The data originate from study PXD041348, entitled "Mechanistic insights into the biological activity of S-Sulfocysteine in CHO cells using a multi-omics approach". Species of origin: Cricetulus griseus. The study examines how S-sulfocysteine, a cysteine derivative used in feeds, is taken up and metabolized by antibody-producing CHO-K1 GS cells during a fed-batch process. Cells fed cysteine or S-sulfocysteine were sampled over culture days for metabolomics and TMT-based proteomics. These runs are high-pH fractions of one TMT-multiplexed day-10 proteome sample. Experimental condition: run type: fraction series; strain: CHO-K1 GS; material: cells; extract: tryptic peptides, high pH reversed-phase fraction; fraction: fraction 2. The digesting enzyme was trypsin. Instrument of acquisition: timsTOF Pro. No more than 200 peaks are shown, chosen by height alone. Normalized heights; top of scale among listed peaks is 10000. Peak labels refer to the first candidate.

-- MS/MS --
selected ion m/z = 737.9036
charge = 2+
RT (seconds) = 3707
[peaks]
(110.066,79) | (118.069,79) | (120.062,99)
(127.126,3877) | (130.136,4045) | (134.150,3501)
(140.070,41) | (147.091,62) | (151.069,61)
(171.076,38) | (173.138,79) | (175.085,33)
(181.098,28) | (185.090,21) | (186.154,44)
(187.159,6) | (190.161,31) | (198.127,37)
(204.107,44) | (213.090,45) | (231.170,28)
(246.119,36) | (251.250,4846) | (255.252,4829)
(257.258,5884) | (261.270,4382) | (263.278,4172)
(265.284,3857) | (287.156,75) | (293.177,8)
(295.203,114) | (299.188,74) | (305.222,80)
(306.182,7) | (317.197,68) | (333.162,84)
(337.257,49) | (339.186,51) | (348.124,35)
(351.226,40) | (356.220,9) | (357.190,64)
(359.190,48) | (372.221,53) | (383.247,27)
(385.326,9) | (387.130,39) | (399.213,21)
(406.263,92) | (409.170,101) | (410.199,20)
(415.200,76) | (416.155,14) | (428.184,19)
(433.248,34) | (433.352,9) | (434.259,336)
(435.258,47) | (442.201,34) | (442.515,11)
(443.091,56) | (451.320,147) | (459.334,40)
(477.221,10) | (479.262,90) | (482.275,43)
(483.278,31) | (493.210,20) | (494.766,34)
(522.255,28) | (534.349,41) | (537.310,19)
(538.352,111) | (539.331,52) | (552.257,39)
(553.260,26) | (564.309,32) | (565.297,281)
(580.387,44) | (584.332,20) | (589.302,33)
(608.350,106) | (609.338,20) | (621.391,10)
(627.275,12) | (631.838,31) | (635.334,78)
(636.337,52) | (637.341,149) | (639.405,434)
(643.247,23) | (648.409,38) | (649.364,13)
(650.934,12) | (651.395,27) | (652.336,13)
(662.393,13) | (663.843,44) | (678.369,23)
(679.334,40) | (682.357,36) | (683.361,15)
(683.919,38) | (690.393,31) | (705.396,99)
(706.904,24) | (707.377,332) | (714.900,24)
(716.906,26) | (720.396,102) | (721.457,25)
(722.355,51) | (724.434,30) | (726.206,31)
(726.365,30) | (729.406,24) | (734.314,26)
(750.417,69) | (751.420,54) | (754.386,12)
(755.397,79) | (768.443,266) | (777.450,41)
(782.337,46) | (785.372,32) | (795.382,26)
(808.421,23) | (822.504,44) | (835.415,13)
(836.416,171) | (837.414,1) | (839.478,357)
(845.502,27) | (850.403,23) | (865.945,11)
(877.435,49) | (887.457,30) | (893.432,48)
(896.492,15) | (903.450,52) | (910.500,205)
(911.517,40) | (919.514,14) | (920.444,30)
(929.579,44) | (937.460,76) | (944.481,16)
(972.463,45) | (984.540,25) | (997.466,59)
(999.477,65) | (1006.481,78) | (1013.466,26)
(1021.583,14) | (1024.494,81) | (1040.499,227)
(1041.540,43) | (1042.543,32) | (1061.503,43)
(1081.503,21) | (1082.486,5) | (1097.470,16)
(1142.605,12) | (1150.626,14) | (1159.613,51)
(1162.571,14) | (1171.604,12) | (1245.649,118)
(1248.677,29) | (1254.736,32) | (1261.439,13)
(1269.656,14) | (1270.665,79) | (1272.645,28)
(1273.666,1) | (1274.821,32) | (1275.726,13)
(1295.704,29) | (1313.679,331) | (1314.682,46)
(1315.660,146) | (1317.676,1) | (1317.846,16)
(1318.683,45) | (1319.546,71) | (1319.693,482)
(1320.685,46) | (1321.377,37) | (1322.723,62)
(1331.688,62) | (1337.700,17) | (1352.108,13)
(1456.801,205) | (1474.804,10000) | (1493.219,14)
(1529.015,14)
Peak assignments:
451.320,y1 +K[+304.2071]
538.352,y2 +S
639.405,y3 +T
768.443,y4 +E
839.478,y5 +A
434.259,b1 +[+304.2071]-E
565.297,b2 +M
707.377,b4 +AA
836.416,b5 +E
937.460,b6 +T
1024.494,b7 +S
621.391,y3-H2O
1006.481,b7-H2O
406.263,a1
537.310,a2
808.421,a5
1474.804,precursor
127.126,reporter ion
130.136,reporter ion
134.150,reporter ion
435.258,b1 iso1
837.414,b5 iso1
Match: [+304.2071]-EMAAETSK[+304.2071]
Certainty: 0.90
Lower-ranked matches: n/a
Mods: a TMTpro tag on the N-terminus and a TMTpro tag on K8
Calculated monoisotopic mass: 1473.7994 Da
Precursor error: -4.6 ppm
Share of listed intensity explained: 40%
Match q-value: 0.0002
Source protein: Paired amphipathic helix protein Sin3a (Sin3a, G3H0F0)
Protein's organism: Cricetulus griseus
Precursor neutral mass: 1473.793 Da